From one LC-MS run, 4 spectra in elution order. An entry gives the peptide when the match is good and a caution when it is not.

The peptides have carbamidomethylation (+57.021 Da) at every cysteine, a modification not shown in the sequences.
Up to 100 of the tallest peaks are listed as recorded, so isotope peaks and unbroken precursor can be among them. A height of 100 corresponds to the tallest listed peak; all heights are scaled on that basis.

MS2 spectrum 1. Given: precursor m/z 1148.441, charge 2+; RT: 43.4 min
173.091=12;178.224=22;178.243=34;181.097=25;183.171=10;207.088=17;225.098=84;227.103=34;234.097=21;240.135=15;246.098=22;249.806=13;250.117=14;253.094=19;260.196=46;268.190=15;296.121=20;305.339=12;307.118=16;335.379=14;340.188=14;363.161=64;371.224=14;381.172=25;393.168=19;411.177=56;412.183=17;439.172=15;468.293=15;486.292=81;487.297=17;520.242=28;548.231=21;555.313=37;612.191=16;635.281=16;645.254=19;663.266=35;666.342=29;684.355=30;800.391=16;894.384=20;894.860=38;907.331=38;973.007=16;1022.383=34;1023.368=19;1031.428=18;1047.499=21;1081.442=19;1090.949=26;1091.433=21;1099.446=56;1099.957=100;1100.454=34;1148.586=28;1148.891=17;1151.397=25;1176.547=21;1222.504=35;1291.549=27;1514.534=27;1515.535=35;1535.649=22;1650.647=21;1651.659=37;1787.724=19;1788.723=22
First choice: HSWHDEDDETFDES[Phospho]PELK [0.99]
Elemental formula: C95H131N24O41P
Calculated mass: 2294.8641 Da
Precursor neutral mass: 2294.867 Da
Fragment ions: b2-H2O 207.088; b2 225.098; internal-PE 227.103; internal-HD 253.094; y2 260.196; internal-PEL 340.188; y3-H2O 371.224; b3-H2O 393.168; b3 411.177; b3 iso1 412.183; internal-WHD 439.172; y4 486.292; y4 iso1 487.297; a4 520.242; b4 548.231; y5-H3PO4 555.313; y5-H2O 635.281; b5-H2O 645.254; b5 663.266; y6-H3PO4 684.355; b7 907.331; y9-H3PO4 1047.499; parent-H3PO4++ 1099.446; parent-H3PO4++ iso1 1099.957; parent-H3PO4++ iso2 1100.454; b9 1151.397; y10-H3PO4 1176.547; b12 1514.534; b12 iso1 1515.535; y13-H3PO4 1535.649; y14-H3PO4 1650.647; y14-H3PO4 iso1 1651.659; y15-H3PO4 1787.724; y15-H3PO4 iso1 1788.723

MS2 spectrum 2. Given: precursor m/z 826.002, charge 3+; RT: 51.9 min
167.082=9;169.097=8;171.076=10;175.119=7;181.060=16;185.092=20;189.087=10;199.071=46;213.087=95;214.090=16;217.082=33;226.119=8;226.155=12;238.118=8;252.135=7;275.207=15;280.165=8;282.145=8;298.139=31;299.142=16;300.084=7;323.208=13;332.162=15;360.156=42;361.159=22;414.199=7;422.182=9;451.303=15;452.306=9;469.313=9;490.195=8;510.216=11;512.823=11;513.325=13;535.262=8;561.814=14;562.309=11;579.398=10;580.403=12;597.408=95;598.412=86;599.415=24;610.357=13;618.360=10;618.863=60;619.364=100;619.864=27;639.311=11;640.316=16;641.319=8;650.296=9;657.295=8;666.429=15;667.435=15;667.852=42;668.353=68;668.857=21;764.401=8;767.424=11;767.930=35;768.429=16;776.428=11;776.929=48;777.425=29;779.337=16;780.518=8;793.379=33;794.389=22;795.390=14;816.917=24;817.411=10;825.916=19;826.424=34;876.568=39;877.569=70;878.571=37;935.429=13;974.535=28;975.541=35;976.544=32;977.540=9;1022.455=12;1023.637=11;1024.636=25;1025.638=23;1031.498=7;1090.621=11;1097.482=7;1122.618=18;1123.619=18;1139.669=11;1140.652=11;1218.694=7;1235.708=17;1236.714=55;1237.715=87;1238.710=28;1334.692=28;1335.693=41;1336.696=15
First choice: S[Phospho]SDPDLSVNSDQESGVEDLSCR [0.30] or SSDPDLSVNS[Phospho]DQESGVEDLSCR [0.20] or SS[Phospho]DPDLSVNSDQESGVEDLSCR [0.15] or SSDPDLS[Phospho]VNSDQESGVEDLSCR [0.15] or something else [0.20]
Precursor neutral mass: 2474.984 Da
Fragment ions under the best match: y1 175.119; y3 422.182; y4 535.262; y5 650.296; y6 779.337; y8 935.429; y9 1022.455

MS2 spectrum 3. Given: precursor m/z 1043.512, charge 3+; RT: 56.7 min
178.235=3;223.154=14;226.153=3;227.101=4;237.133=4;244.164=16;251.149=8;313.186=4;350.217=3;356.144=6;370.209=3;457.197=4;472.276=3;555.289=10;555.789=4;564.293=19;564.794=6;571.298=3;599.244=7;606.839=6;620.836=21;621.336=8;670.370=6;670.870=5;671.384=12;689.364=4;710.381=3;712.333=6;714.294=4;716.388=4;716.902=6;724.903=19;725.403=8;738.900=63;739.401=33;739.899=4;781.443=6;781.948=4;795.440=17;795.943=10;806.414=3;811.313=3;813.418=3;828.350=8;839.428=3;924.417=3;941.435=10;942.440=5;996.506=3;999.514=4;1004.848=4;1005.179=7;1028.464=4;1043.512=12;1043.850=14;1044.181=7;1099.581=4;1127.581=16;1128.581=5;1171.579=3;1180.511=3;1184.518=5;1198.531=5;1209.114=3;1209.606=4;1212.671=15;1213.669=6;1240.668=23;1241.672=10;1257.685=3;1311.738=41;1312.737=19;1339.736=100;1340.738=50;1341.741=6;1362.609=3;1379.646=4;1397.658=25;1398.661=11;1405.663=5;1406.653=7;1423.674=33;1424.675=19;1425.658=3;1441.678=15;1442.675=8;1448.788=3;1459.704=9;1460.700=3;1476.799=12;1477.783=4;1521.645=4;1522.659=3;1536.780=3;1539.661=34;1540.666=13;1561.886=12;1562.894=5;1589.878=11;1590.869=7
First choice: VSIQSRPGSSQLVHIPEETQENISTS[Phospho]PK [0.98]
Elemental formula: C129H215N38O50P
Calculated mass: 3127.5187 Da
Precursor neutral mass: 3127.514 Da
Fragment ions: internal-HI-CO 223.154; y2-H2O 226.153; internal-PE 227.101; internal-VH 237.133; y2 244.164; internal-HI 251.149; y3-H3PO4 313.186; internal-LVH 350.217; internal-PEE 356.144; internal-PEET 457.197; b11-H2O++ 555.289; b11-H2O++ iso1 555.789; b11++ 564.293; b11++ iso1 564.794; y5 599.244; b12++ 620.836; b12++ iso1 621.336; b13++ 670.370; b13++ iso1 670.870; b6 671.384; y6 712.333; internal-PEETQE 714.294; b14++ 738.900; b14++ iso1 739.401; b14++ iso2 739.899; b15++ 795.440; b15++ iso1 795.943; b10 999.514; parent+++ 1043.512; parent+++ iso1 1043.850; parent+++ iso2 1044.181; a11 1099.581; b11 1127.581; b11 iso1 1128.581; y10 1184.518; b22++ 1209.114; b22++ iso1 1209.606; a12 1212.671; a12 iso1 1213.669; b12 1240.668; b12 iso1 1241.672; a13 1311.738; a13 iso1 1312.737; b13 1339.736; b13 iso1 1340.738; b13 iso2 1341.741; y25-NH3++ 1406.653; y13-H3PO4 1441.678; y13-H3PO4 iso1 1442.675; b14 1476.799; y13-H2O 1521.645; y13-H2O iso1 1522.659; y13 1539.661; y13 iso1 1540.666; a15 1561.886; a15 iso1 1562.894; b15 1589.878; b15 iso1 1590.869

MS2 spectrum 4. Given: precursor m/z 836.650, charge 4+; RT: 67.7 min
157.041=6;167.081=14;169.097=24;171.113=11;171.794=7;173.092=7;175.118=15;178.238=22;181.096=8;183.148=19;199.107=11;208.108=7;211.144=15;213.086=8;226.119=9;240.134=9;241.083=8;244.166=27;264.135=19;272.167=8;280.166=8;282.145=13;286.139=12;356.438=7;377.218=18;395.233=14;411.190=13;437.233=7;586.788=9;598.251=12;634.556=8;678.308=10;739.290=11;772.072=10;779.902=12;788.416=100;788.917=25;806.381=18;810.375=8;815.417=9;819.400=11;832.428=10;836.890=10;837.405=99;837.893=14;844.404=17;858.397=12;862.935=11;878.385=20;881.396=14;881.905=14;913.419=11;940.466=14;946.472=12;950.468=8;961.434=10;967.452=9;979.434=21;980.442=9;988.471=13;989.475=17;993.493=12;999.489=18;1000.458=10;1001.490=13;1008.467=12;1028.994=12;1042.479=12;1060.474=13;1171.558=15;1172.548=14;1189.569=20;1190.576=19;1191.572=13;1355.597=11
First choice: TPASSSETARPSNS[Phospho]PPLPPSLPLTGTAEEESR [0.65] or TPASSSETARPS[Phospho]NSPPLPPSLPLTGTAEEESR [0.10] or something else [0.25]
Precursor neutral mass: 3342.571 Da
Fragment ions under the best match: a2 171.113; y1 175.118; b2-H2O 181.096; b2 199.107; internal-PPS-H2O 264.135; internal-PPS 282.145; y7++ 411.190; b12++ 586.788; b14-H3PO4++ 678.308; y8 878.385; y9-H2O 961.434; y27+++ 967.452; y9 979.434; y9 iso1 980.442; b10 988.471; y11-H2O 1171.558; y11 1189.569; y11 iso1 1190.576; y11 iso2 1191.572; b14-H3PO4 1355.597

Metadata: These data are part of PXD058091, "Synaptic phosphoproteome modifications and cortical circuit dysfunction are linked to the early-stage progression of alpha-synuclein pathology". The sample derives from Mus musculus. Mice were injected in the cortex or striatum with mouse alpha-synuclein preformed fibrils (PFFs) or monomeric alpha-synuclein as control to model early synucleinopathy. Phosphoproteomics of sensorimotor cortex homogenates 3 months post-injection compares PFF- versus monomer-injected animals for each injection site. Conditions of this sample: strain: C57; material: sensorimotor cortex homogenate; treatment: alpha-synuclein preformed fibrils; time: 3 months post-injection; extract: phosphopeptide enrichment (PolyMAC). The peptides come from proteins digested with trypsin. Data were collected with HCD fragmentation on Orbitrap Fusion Lumos.